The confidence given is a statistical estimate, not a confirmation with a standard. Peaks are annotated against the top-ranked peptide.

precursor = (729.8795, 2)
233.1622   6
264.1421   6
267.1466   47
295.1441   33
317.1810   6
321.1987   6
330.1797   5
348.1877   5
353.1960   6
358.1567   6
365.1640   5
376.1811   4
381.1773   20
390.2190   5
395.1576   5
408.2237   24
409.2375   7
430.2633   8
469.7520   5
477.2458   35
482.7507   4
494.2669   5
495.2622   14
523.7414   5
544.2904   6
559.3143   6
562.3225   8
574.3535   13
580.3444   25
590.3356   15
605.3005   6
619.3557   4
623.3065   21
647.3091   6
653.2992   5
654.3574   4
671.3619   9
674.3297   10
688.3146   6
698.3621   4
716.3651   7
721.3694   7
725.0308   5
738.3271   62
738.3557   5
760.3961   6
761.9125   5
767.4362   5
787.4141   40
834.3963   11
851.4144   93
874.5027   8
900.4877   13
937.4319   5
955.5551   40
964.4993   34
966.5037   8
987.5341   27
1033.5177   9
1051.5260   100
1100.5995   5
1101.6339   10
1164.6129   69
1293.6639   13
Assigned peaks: {"381.1773": "y3", "494.2669": "y4", "623.3065": "y5", "738.3271": "y6", "851.4144": "y7", "964.4993": "y8", "482.7507": "y8^2", "1051.5260": "y9", "1164.6129": "y10", "295.1441": "b2", "408.2237": "b3", "495.2622": "b4", "317.1810": "y3-CH4SO", "430.2633": "y4-CH4SO", "605.3005": "y5-H2O", "674.3297": "y6-CH4SO", "787.4141": "y7-CH4SO", "834.3963": "y7-NH3", "987.5341": "y9-CH4SO", "1033.5177": "y9-H2O", "1293.6639": "y11-H2O", "390.2190": "b3-H2O", "477.2458": "b4-H2O", "590.3356": "b5-H2O", "267.1466": "a2", "721.3694": "precursor-NH3^2", "330.1797": "FLS-H2O internal", "348.1877": "FLS internal", "358.1567": "IDE internal"}
Call: FFLSIIDEISM(ox)K (99%)
Monoisotopic mass: 1457.7476 Da | Cleavages seen: 8 of 11 | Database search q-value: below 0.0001 | Neutral mass: 1457.744 Da | Order not shown by the fragments: S10-K12

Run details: Peptides were generated by digestion with trypsin. Spectrometer: timsTOF Pro.